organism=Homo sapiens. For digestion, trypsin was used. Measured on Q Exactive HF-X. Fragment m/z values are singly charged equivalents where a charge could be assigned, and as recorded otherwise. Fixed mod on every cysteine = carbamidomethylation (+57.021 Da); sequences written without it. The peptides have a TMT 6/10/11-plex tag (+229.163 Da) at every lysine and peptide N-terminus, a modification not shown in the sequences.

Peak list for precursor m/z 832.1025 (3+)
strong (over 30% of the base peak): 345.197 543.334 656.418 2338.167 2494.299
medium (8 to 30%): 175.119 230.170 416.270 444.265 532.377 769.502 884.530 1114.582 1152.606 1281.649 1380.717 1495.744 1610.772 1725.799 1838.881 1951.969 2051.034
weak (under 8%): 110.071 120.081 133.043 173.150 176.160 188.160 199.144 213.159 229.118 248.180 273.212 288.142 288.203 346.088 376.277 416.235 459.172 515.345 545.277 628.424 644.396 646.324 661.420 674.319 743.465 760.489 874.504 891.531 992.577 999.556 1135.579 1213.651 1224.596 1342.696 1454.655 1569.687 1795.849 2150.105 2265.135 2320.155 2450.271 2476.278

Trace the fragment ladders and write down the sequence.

The precursor at m/z 832.1025 with charge 3+ has a neutral mass of 2493.286 Da.

Starting from water plus a proton (19.018), the y series reads from the C-terminus:
y1 175.119: +156.101 = R
y2 532.377: +357.258 = K(+229.16)
y3 661.420: +129.043 = E
y4 760.489: +99.069 = V
y5 891.531: +131.042 = M
y6 992.577: +101.046 = T
y7 1152.606: +160.029 = C(+57.02)
y8 1281.649: +129.043 = E
y9 1380.717: +99.068 = V
y10 1495.744: +115.027 = D
y11 1610.772: +115.028 = D
y12 1725.799: +115.027 = D
y13 1838.881: +113.082 = L/I
y14 1951.969: +113.088 = L/I
y15 2051.034: +99.065 = V
y16 2150.105: +99.071 = V
From the last y ion up to MH+: 344.19 = D with the terminal +229.16

Series: b; read from: N-terminus; start: a proton (1.007):
b1 345.197: +344.190 = D with the terminal +229.16
b2 444.265: +99.068 = V
b3 543.334: +99.069 = V
b4 656.418: +113.084 = L/I
b5 769.502: +113.084 = L/I
b6 884.530: +115.028 = D
b7 999.556: +115.026 = D
b8 1114.582: +115.026 = D
b9 1213.651: +99.069 = V
b10 1342.696: +129.045 = E

DVVLIDDDVECTMVEKR is the matched peptide, and its calculated mass is 2493.286 Da. Caveat: nothing in these steps tells L from I.

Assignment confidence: very high, 99%
Marked peaks:
| m/z | ion |
|---|---|
| 175.119 | y1 |
| 532.377 | y2 |
| 661.420 | y3 |
| 760.489 | y4 |
| 891.531 | y5 |
| 992.577 | y6 |
| 1152.606 | y7 |
| 1281.649 | y8 |
| 1380.717 | y9 |
| 1495.744 | y10 |
| 1610.772 | y11 |
| 1725.799 | y12 |
| 1838.881 | y13 |
| 1951.969 | y14 |
| 2051.034 | y15 |
| 2150.105 | y16 |
| 345.197 | b1 |
| 444.265 | b2 |
| 543.334 | b3 |
| 656.418 | b4 |
| 769.502 | b5 |
| 884.530 | b6 |
| 999.556 | b7 |
| 1114.582 | b8 |
| 1213.651 | b9 |
| 1342.696 | b10 |
| 644.396 | y3-NH3 |
| 743.465 | y4-NH3 |
| 874.504 | y5-NH3 |
| 1135.579 | y7-NH3 |
| 416.270 | a2 |
| 628.424 | a4 |
| 2494.299 | precursor |
| 199.144 | internal VV |
| 213.159 | internal VL |
| 229.118 | internal ID |
| 346.088 | internal DDD |
| 459.172 | internal IDDD |
| 133.043 | immonium C(cam) |
| 230.170 | tag ion |